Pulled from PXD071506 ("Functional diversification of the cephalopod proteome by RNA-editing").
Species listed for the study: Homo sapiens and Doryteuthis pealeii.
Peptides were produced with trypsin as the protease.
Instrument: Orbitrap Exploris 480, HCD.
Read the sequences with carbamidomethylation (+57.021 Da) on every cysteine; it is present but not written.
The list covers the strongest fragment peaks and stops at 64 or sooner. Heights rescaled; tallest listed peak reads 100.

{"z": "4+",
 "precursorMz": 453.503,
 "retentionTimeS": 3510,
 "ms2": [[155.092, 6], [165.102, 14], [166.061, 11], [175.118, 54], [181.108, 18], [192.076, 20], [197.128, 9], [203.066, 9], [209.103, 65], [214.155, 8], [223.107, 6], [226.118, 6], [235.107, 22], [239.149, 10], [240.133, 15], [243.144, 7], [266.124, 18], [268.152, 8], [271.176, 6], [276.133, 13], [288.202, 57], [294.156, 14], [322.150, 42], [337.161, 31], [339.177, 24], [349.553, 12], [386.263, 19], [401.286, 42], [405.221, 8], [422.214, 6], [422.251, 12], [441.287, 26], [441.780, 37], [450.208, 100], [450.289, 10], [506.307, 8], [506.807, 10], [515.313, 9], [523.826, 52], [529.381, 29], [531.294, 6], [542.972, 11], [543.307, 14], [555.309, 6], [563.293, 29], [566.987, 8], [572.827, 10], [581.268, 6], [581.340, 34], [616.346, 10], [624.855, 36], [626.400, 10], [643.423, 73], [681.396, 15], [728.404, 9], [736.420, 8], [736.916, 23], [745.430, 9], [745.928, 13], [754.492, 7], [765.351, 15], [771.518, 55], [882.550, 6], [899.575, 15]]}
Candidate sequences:
* [Acetyl]-AAHQLSDFQKNKILR (prob. 0.99)
Mods: acetylation on the N-terminus
Chemical formula: C80H131N25O23
Theoretical neutral mass: 1809.9850 Da
Intensity explained: 80%
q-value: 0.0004
Protein match: Calexcitin B (Q95P71)
Residues: 2-16
Residues the ladder does not order: A1-A2
Fragment ions: {"450.208": "b4", "643.423": "y5", "209.103": "int. AH", "288.202": "y2", "771.518": "y6", "175.118": "y1", "523.826": "y8(2+)", "322.150": "b3", "401.286": "y3", "441.780": "y7-17(2+)", "624.855": "y10(2+)", "581.340": "y9(2+)", "337.161": "int. AHQ", "529.381": "y4", "563.293": "b5", "736.916": "y12-17(2+)", "386.263": "y6(2+)", "266.124": "int. HQ", "181.108": "int. AH-28", "899.575": "y7", "765.351": "b7", "681.396": "y11(2+)", "294.156": "a3", "543.307": "y13(3+) iso1", "276.133": "int. FQ", "745.928": "y12(2+) iso1", "349.553": "y8(3+)", "542.972": "y13(3+)", "450.289": "y7(2+)", "616.346": "y10-17(2+)", "626.400": "y5-17", "572.827": "y9-17(2+)", "203.066": "int. SD", "745.430": "y12(2+)", "515.313": "y8-17(2+)", "736.420": "y12-18(2+)", "243.144": "int. KN", "754.492": "y6-17", "271.176": "y2-17", "882.550": "y7-17", "422.214": "a4"}